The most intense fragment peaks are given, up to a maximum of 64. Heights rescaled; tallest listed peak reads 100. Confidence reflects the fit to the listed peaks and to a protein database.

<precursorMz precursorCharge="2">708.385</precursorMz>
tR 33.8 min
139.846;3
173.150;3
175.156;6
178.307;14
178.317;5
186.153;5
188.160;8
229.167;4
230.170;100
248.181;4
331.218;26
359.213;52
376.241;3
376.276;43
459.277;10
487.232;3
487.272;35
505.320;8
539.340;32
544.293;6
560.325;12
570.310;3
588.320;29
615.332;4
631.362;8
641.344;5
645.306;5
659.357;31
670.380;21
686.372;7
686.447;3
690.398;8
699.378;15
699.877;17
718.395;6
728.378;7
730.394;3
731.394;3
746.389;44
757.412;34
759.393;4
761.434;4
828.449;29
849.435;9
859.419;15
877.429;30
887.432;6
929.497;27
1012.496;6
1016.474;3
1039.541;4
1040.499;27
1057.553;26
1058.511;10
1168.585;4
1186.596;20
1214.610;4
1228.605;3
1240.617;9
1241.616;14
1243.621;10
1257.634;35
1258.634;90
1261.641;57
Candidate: [TMT6plex]-EQTASMYK[TMT6plex]
Match confidence: almost certain, 99%
Mods: a TMT 6/10/11-plex tag on the N-terminus and a TMT 6/10/11-plex tag on K8
Calculated monoisotopic mass: 1414.7532 Da
Explained intensity: 65%
Bonds covered: 7 of 7
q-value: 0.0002
Protein match: ERBB-3 BINDING PROTEIN 1 (EBP1, Q96327)
Protein positions: 60-67
Measured neutral mass: 1414.755 Da
Order not fixed by the main ion series: none
Peak identities: cleaved tag at 230.170 | b1 at 359.213 | b5 at 746.389 | y1 at 376.276 | b2 at 487.272 | y4 at 757.412 | y2 at 539.340 | b4 at 659.357 | b6 at 877.429 | b3 at 588.320 | y5 at 828.449 | y6 at 929.497 | b7 at 1040.499 | y7 at 1057.553 | a1 at 331.218 | y3 at 670.380 | precursor-NH3²⁺ at 699.877 | precursor-H2O²⁺ at 699.378 | b6-H2O at 859.419 | a3 at 560.325 | a2 at 459.277 | a6 at 849.435 | a4 at 631.362 | b5-H2O at 728.378 | a5 at 718.395 | a7 at 1012.496 | b4-H2O at 641.344 | y7-H2O at 1039.541 | b3-H2O at 570.310

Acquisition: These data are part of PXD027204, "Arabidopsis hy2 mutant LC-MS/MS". organism=Arabidopsis thaliana. Seedlings lysed in urea/SDS buffer, FASP digestion, TMT6 labelling, offline pre-fractionation on Ultimate 3000, nano-LC-MS/MS on Orbitrap Fusion Lumos with EASY-nLC; Proteome Discoverer 2.1 and Scaffold Q+. Sample details: strain: Col-4; material: seedlings; genotype: wild type; medium: half-strength Murashige and Skoog, 1% sucrose, agar; fraction: 5. Digestion protease: trypsin. Measured on Orbitrap Fusion Lumos (HCD).